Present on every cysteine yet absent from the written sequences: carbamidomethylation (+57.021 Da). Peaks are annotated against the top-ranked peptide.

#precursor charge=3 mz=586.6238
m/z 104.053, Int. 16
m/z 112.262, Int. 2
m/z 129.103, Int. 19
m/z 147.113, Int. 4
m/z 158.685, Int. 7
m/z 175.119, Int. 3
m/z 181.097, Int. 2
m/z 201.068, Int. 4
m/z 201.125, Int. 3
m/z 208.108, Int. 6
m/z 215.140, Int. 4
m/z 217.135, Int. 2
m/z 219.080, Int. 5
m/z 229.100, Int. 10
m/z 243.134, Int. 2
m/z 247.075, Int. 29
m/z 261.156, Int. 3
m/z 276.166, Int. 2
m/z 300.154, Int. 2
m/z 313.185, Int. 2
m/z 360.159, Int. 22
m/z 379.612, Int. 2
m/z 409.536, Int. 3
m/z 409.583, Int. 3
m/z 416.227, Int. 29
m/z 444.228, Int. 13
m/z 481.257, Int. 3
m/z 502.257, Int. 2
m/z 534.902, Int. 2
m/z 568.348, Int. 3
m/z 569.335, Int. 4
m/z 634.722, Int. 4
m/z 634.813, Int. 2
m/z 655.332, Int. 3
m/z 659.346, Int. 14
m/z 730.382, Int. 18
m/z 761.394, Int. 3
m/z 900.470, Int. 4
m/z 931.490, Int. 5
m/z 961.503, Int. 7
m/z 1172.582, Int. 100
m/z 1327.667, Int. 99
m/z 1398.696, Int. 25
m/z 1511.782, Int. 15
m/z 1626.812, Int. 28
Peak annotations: y1 = 147.113, y2 = 261.156, y8 = 900.470, y12 = 1327.667, y13 = 1398.696, y14 = 1511.782, y15 = 1626.812, b2 = 247.075, b3 = 360.159, y1-18 = 129.103, y12-18(2+) = 655.332, a2 = 219.080, internal-DLA = 300.154, internal-PSK = 313.185, immonium M = 104.053
Rank 1: MDLAPSKDMGPPKENK (90%)
Mods: none; Chemical formula: C74H124N20O25S2; Calculated mass: 1756.8488 Da; Precursor error: +0.4 ppm; Matched intensity: 51%; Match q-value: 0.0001; Observed mass: 1756.850 Da; Order taken from the database: P5-D8, M9-E14

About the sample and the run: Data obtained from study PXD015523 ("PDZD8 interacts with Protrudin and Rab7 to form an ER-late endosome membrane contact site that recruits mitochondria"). Species: Homo sapiens. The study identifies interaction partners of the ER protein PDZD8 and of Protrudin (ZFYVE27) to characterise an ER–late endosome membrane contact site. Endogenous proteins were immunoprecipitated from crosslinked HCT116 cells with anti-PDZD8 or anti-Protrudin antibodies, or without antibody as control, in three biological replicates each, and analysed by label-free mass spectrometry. Sample conditions: strain: HCT116; material: cells; treatment: DSP crosslinking; extract: immunoprecipitation, on-bead tryptic digest. Digestion was done with trypsin. The instrument was Q Exactive Plus. Fragments with a clear isotope pattern were recalculated as singly charged ions.